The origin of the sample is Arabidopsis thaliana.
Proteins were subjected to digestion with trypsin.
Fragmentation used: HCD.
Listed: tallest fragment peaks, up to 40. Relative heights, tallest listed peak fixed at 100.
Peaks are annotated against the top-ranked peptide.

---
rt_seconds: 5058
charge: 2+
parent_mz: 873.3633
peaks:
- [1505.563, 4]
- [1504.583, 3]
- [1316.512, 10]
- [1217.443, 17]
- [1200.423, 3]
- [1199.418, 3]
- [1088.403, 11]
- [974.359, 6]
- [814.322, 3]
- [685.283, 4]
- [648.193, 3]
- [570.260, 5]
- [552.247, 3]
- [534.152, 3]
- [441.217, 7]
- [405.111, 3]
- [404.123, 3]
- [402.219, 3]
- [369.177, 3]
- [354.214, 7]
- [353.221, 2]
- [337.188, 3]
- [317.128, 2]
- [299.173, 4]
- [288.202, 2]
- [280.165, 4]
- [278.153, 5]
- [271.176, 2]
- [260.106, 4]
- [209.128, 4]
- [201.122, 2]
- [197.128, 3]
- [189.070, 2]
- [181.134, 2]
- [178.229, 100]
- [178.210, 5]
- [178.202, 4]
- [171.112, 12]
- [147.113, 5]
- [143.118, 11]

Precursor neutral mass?
By the relation M = (m/z − 1.00728) × 2, M is 1744.712 Da.

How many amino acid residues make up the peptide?
It has 15 residues.

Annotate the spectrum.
[(147.113, "y1+ +K"), (278.153, "y2+ +M"), (441.217, "y3+ +Y"), (570.260, "y4+ +E"), (685.283, "y5+ +D"), (814.322, "y6+ +E"), (974.359, "y7+ +C(cam)"), (1088.403, "y8+ +N"), (1217.443, "y9+ +E"), (1316.512, "y10+ +V"), (1504.583, "y12+ +GM"), (171.112, "b2+ +GL"), (299.173, "b4+ +AG"), (552.247, "y4-H2O+"), (1199.418, "y9-H2O+"), (1200.423, "y9-NH3+"), (143.118, "a2+"), (271.176, "a4+"), (260.106, "internal AGM"), (404.123, "internal ENC(cam)"), (534.152, "internal C(cam)EDE")]

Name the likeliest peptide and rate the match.
GLAGMVENC(cam)EDEYMK, secure

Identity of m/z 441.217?
m/z 441.217 = y3+; the last 3 residues (YMK), charge 1+.

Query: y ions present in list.
y1, y2, y3, y4, y5, y6, y7, y8, y9, y10 and y12.

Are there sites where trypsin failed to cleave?
No.

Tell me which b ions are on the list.
b2 and b4.